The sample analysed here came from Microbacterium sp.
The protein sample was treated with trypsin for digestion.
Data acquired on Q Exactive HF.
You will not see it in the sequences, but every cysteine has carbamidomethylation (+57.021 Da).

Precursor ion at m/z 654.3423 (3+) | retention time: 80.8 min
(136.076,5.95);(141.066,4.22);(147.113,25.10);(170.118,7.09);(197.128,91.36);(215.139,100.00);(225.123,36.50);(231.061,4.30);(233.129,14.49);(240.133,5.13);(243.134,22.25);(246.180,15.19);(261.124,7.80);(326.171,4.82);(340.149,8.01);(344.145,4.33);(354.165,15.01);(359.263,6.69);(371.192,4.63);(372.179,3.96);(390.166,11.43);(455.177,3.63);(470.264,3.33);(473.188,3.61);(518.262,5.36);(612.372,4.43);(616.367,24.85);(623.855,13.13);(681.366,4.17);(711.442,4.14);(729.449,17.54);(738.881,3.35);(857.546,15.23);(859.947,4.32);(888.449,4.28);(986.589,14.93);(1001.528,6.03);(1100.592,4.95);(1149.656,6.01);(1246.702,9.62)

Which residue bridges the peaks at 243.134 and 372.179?
Observed 129.045, residue mass 129.043, matched to glutamate (E).

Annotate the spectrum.
136.08 [immonium Y] | 147.11 [y1+] | 215.14 [a2+] | 225.12 [b2-H2O+] | 231.06 [int(DD)] | 233.13 [int(PY-CO)] | 243.13 [b2+] | 246.18 [y2+] | 261.12 [int(PY)] | 344.15 [int(LDD)] | 354.17 [b3-H2O+] | 359.26 [y3+] | 371.19 [int(IGAE)] | 372.18 [b3+] | 390.17 [int(PYE)] | 473.19 [int(ELDD)] | 518.26 [int(PYEK)] | 616.37 [y6+] | 623.86 [y11++] | 681.37 [y12++] | 711.44 [y7-H2O+] | 729.45 [y7+] | 738.88 [y13++] | 857.55 [y8+] | 859.95 [y15++] | 986.59 [y9+] | 1149.66 [y10+] | 1246.70 [y11+]

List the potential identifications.
EIELDDPYEKIGAELVK (99%)